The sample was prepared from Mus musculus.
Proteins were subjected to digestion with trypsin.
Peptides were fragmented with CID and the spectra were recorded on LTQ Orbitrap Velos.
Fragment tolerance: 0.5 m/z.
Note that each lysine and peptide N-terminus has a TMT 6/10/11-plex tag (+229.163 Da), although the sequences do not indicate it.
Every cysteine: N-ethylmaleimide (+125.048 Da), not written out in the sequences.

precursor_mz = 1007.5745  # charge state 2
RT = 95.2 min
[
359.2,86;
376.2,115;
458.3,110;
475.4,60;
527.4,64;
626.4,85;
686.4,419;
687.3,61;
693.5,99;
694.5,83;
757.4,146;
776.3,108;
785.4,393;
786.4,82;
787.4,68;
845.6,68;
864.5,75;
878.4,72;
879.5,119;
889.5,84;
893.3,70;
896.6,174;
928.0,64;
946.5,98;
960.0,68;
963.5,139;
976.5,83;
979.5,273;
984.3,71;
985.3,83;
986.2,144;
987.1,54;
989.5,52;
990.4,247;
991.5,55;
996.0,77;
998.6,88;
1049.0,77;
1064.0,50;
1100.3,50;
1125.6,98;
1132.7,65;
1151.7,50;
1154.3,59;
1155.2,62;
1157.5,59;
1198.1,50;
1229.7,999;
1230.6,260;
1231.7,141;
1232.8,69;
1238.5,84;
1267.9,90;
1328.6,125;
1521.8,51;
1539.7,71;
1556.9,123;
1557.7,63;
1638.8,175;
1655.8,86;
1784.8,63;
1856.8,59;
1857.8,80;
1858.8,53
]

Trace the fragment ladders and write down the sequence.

The precursor ion (m/z 1007.5745, charge 2+) has a neutral mass of 2013.134 Da.

Beginning at water plus a proton (19.018), read the y ions from the C-terminus:
y1 376.2: +357.2 = K(+229.16)
y2 475.4: +99.2 = V
y(n) 776.3: +300.9 = tentatively D + W, order unknown
y(n) 889.5: +113.2 = L/I
y(n) 1132.7: +243.2 = tentatively D + Q, or E + N, or G + W, or R + S, order unknown
y(n) 1229.7: +97.0 = P
y(n) 1328.6: +98.9 = V
y(n) 1556.9: +228.3 = C(+125.05)
y(n) 1655.8: +98.9 = V
Delta mass, final y ion to intact peptide (MH+): 358.3 = E with the terminal +229.16

With a proton (1.007) as the starting point, the b ladder from the N-terminus reads:
b1 359.2: +358.2 = E with the terminal +229.16
b2 458.3: +99.1 = V
b3 686.4: +228.1 = C(+125.05)
b4 785.4: +99.0 = V
b(n) 1125.6: +340.2 = an unassigned stretch
b(n) 1238.5: +112.9 = L/I
b(n) 1638.8: +400.3 = an unassigned stretch
Whole peptide (MH+, less water) minus the last b ion: 357.3 = K(+229.16)

So far the sequence reads EVCVP[243.2]L[300.9]VK, with masses in place of the unread parts. L is written for L/I.

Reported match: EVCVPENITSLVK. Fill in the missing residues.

- EN: calculated 243.086, observed 243.2
- TSL: calculated 301.164, observed 300.9
Its calculated mass is 2013.122 Da, and the precursor gives 2013.134.

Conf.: 0.99
Fragment matches:
mz,ion
359.2,b1
376.2,y1
458.3,b2
475.4,y2
686.4,b3
687.3,b3 M+1
757.4,a4
776.3,y5
785.4,b4
786.4,b4 M+1
864.5,b5-H2O
889.5,y6
998.6,precursor-H2O++
1125.6,b7
1132.7,y8
1229.7,y9
1230.6,y9 M+1
1238.5,b8
1328.6,y10
1521.8,b11-H2O
1556.9,y11
1557.7,y11 M+1
1638.8,b12
1655.8,y12